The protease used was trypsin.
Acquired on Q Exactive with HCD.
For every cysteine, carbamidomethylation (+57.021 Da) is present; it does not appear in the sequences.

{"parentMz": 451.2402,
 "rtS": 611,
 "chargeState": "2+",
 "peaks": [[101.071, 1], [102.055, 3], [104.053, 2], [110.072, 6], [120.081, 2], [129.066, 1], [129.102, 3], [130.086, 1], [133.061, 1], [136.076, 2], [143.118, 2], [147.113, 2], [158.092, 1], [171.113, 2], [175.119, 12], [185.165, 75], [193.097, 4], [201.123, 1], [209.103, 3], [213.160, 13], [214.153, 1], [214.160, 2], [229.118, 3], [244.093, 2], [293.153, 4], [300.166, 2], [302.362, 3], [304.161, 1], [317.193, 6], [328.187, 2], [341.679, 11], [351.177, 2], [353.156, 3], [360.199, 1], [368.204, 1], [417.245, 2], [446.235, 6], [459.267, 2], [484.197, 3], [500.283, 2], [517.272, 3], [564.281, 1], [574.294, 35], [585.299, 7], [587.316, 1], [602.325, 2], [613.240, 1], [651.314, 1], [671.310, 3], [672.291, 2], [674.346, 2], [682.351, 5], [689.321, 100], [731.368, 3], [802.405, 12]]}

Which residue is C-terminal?
Arginine, written R.

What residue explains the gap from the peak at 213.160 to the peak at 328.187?
The difference is 115.027, which corresponds to aspartate (D), residue mass 115.027.

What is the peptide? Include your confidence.
VIDGAEAAR (very strong)

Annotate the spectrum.
y1 = 175.119 | y3 = 317.193 | y4 = 446.235 | y5 = 517.272 | y6 = 574.294 | y7 = 689.321 | y8 = 802.405 | b2 = 213.160 | b3 = 328.187 | y1-NH3 = 158.092 | y3-NH3 = 300.166 | y7-H2O = 671.310 | y7-NH3 = 672.291 | a2 = 185.165 | int. GA-CO = 101.071 | int. GA = 129.066 | int. ID-CO = 201.123 | int. ID = 229.118 | int. DGA = 244.093 | immonium E = 102.055

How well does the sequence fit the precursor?
With a calculated m/z of 451.2405, the error comes to -0.7 ppm.

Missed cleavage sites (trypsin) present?
Count: 0.

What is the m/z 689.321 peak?
m/z 689.321 is labelled y7, which refers to the last 7 residues (DGAEAAR), charge 1+.